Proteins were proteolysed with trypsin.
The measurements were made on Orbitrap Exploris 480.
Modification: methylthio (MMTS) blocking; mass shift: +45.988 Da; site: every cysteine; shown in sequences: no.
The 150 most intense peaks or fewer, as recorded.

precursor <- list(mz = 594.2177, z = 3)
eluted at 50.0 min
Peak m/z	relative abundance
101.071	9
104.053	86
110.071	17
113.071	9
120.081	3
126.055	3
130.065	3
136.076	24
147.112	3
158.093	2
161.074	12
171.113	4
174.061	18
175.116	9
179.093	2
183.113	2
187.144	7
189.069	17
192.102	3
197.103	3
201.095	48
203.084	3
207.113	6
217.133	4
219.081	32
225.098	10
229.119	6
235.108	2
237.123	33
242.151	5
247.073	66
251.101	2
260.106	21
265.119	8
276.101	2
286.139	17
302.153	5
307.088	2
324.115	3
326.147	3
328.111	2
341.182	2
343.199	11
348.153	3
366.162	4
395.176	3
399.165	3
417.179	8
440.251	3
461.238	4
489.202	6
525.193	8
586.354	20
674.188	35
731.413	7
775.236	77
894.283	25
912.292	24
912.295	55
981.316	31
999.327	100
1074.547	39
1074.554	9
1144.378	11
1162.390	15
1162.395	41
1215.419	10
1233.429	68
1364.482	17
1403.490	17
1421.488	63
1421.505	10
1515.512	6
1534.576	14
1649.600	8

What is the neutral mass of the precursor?
Using (m/z − 1.00728) × 3, the mass is 1779.631 Da.

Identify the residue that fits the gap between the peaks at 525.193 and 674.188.
The peaks are 148.995 apart, matching cysteine (C) with methylthio (MMTS) blocking with residue mass 148.997.

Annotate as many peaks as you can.
104.053 (immonium M), 110.071 (immonium H), 136.076 (immonium Y), 158.093 (y1-NH3), 161.074 (GM-CO internal), 171.113 (IG internal), 189.069 (GM internal), 197.103 (SH-CO internal), 203.084 (MA internal), 207.113 (AY-CO internal), 219.081 (a2), 225.098 (SH internal), 229.119 (DI internal), 235.108 (AY internal), 247.073 (b2), 251.101 (YS internal), 260.106 (GMA internal), 286.139 (DIG internal), 302.153 (IGM internal), 307.088 (y2-NH3), 324.115 (y2), 326.147 (SHT internal), 399.165 (b4-H2O), 417.179 (b4), 525.193 (y4), 674.188 (y5), 775.236 (y6), 894.283 (y7-H2O), 912.295 (y7), 981.316 (y8-H2O), 999.327 (y8), 1144.378 (y9-H2O), 1162.390 (y9), 1215.419 (y10-H2O), 1233.429 (y10), 1403.490 (y12-H2O), 1421.488 (y12), 1534.576 (y13), 1649.600 (y14)

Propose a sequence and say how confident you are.
#1 MDIGMAYSHTCSNCR | 0.99

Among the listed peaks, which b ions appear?
b2 and b4.

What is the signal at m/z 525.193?
The m/z 525.193 peak is y4, meaning the last 4 residues (SNCR), charge 1+.